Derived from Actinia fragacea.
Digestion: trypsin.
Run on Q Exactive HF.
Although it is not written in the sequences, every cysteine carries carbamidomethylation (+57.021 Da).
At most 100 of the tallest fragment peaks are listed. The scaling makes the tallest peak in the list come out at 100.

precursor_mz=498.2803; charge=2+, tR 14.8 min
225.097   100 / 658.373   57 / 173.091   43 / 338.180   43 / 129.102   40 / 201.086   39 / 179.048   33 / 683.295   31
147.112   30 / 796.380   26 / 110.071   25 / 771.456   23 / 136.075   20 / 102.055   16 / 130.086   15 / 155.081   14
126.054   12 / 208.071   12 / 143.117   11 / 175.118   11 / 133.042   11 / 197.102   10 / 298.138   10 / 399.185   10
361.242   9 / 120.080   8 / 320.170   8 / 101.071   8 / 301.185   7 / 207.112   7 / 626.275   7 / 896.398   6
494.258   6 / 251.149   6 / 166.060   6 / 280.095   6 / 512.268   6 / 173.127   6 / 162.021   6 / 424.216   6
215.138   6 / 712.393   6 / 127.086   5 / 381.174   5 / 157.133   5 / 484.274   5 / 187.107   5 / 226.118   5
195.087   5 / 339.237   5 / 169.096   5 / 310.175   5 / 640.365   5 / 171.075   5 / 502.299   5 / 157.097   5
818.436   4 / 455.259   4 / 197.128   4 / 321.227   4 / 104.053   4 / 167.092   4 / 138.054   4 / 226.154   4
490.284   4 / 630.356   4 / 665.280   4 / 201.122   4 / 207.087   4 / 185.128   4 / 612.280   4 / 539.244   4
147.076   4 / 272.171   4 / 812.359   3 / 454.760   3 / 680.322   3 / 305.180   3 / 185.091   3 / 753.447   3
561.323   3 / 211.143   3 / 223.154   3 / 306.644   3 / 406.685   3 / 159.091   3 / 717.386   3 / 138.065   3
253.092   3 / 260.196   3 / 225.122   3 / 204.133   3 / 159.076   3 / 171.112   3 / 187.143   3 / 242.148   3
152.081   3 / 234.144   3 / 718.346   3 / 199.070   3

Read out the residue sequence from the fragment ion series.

Given a precursor m/z of 498.2803 and a charge of 2+, the neutral mass equals 994.546 Da.

From a start of water plus a proton (19.018), the y ions read from the C-terminal end:
y1 147.112: +128.094 = K
y2 260.196: +113.084 = L/I
y3 361.242: +101.046 = T
y4 490.284: +129.042 = E
y5 561.323: +71.039 = A
y6 658.373: +97.050 = P
y7 771.456: +113.083 = L/I
From the final y ion to the full peptide (MH+): 224.10 = a gap that could be H + S

Start at 1.007 (a proton) and follow the b series from the N-terminus:
b2 225.097: +224.090 = a gap that could be H + S
b3 338.180: +113.083 = L/I

So far the sequence reads [gap 224.090]LPAETLK, with masses in place of the unread parts. Mass does not tell L from I, so L stands for either.

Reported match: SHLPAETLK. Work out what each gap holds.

224.090: SH, 224.091 by calculation
Total: 994.545 Da calculated, 994.546 Da from the precursor.

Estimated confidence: 99%
Fragment matches: 225.097 [b2], 658.373 [y6], 338.180 [b3], 129.102 [y1-18], 147.112 [y1], 110.071 [imm. H], 771.456 [y7], 102.055 [imm. E], 130.086 [y1-17], 197.102 [a2], 298.138 [int(PAE)], 399.185 [int(PAET)], 361.242 [y3], 320.170 [b3-18], 512.268 [int(PAETL)], 640.365 [y6-18], 490.284 [y4], 207.087 [b2-18], 454.760 [y8(2+)], 753.447 [y7-18], 561.323 [y5], 260.196 [y2], 718.346 [b7-18]